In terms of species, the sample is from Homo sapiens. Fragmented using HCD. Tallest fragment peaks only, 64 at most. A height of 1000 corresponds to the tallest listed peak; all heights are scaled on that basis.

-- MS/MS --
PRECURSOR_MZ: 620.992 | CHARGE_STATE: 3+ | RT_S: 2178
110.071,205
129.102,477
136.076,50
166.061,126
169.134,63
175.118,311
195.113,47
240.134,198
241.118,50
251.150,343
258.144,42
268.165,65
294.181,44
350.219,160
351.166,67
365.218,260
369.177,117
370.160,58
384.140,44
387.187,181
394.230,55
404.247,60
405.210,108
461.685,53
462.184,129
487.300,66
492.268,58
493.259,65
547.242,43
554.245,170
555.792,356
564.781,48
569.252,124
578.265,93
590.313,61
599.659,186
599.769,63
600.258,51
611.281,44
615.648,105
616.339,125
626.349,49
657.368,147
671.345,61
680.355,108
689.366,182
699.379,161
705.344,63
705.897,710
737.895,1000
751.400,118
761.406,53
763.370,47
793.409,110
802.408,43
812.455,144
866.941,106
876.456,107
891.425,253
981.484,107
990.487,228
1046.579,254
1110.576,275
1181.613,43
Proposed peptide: KEEPPVAPHLM(+15.99)EQLAR [firm, 99%]
Modifications: oxidation on M11; Formula: C81H133N23O25S; Bonds covered: 11 of 15; Protein's organism: Homo sapiens; Precursor neutral mass: 1859.954 Da
Assigned peaks: {"y1": 175.118, "y4": 487.300, "y5": 616.339, "y6": 763.370, "y7": 876.456, "y9": 1110.576, "y9(2+)": 555.792, "y10": 1181.613, "y12(2+)": 689.366, "y13(2+)": 737.895, "y13(3+)": 492.268, "y14(2+)": 802.408, "y15(2+)": 866.941, "b2": 258.144, "b3": 387.187, "b6": 680.355, "b7": 751.400, "b9(2+)": 493.259, "y6-64": 699.379, "y9-64": 1046.579, "y12-64(2+)": 657.368, "y13-64(2+)": 705.897, "y14-18(2+)": 793.409, "b2-18": 240.134, "b2-17": 241.118, "b3-18": 369.177, "b3-17": 370.160, "prec-64(3+)": 599.659, "int PP": 195.113, "int HL": 251.150, "int PVA": 268.165, "int PPV": 294.181, "int PPVA": 365.218, "imm H": 110.071}